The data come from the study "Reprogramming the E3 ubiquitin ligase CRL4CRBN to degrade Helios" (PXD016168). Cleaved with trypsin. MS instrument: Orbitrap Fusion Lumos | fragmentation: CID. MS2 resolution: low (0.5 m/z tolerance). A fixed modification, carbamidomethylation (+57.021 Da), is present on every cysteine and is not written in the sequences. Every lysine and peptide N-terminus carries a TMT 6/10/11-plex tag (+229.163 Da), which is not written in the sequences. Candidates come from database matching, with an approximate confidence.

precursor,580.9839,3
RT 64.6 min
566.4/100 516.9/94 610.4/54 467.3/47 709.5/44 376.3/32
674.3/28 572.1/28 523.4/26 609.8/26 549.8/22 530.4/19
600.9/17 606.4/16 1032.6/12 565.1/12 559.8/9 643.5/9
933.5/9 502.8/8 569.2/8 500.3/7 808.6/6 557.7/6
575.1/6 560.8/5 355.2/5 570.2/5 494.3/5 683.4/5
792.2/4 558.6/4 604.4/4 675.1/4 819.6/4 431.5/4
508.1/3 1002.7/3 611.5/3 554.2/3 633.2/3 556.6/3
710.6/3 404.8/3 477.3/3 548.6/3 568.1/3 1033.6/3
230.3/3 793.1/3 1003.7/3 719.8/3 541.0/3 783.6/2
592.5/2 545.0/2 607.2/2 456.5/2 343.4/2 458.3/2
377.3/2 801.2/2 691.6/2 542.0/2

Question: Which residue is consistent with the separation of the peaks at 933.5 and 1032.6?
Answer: The gap amounts to 99.1; the matching residue is valine (V) at residue mass 99.1.

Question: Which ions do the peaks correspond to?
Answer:
  376.3 y1 +K
  523.4 y2 +F
  610.4 y3 +S
  709.5 y4 +V
  808.6 y5 +V
  933.5 b6
  467.3 b6++
  1032.6 b7 +V
  516.9 b7++
  566.4 b8++ +V
  609.8 b9++ +S
  600.9 b9-H2O++
  674.3 b10-H2O++
  377.3 y1 M+1
  611.5 y3 M+1
  710.6 y4 M+1
  1033.6 b7 M+1

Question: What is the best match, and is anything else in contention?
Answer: ENM[Oxidation]QNAVVSFK (0.99)

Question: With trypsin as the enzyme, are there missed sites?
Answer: Count: 0.

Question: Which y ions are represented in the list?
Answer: y1, y2, y3, y4 and y5.